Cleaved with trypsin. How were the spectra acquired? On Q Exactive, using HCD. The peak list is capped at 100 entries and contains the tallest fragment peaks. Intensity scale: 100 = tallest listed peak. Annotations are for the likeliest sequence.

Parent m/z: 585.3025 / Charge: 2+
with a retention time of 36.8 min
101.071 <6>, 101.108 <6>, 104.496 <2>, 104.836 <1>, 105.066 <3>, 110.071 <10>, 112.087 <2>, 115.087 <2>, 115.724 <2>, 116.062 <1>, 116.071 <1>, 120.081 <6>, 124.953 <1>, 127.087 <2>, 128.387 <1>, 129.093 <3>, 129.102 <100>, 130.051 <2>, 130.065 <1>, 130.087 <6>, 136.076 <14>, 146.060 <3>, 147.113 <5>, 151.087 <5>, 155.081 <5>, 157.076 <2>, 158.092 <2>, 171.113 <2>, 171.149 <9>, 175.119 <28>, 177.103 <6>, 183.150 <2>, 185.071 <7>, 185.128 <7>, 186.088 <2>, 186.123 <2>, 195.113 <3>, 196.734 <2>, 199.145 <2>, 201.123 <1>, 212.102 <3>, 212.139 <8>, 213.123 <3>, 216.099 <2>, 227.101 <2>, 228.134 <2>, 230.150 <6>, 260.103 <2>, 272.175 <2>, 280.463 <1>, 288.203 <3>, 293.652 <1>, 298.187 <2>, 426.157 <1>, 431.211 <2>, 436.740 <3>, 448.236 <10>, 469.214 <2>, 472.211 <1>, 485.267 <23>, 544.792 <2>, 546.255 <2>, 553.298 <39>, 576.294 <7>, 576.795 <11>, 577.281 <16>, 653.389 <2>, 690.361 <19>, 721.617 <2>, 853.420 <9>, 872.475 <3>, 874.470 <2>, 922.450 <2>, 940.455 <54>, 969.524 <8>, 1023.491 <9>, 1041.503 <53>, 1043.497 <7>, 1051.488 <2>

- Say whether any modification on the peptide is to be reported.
  Yes, the peptide is modified: carbamidomethylation on C7.

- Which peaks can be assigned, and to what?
  175.119 [y1] | 288.203 [y2] | 448.236 [y3] | 577.281 [y4] | 690.361 [y5] | 853.420 [y6] | 940.455 [y7] | 1041.503 [y8] | 230.150 [b2] | 158.092 [y1-NH3] | 431.211 [y3-NH3] | 922.450 [y7-H2O] | 1023.491 [y8-H2O] | 212.139 [b2-H2O] | 213.123 [b2-NH3] | 101.108 [a1] | 576.294 [p-H2O++] | 576.795 [p-NH3++] | 112.087 [R-NH3 immonium] | 136.076 [Y immonium]

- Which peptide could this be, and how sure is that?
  {"KTSYLEC[Carbamidomethyl]IR": "confident, 99%"}

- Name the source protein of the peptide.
  Serotransferrin (TF, A0ABI7XZV6), residues 61 to 69.

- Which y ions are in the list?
  y1, y2, y3, y4, y5, y6, y7 and y8.

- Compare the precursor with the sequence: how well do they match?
  Error -0.5 ppm vs. calculated m/z 585.3028.